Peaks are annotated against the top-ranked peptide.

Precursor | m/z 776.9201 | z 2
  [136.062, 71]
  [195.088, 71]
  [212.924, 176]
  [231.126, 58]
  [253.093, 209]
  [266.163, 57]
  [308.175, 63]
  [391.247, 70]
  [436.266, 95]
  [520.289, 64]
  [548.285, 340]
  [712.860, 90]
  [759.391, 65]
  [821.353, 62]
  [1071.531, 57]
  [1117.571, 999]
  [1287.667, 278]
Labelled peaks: 1117.571: y10, 1287.667: y12 +GI, 712.860: y13++ +H, 266.163: b2 +KH, 436.266: b4 +GI, 195.088: HG internal
Rank 1: KHGIPQLSTGDMLR (0.60)

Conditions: The sample was prepared from Brucella abortus. The sample: strain: 104-M; material: cells. Proteins were subjected to digestion with trypsin. For these measurements the instrument was Q Exactive.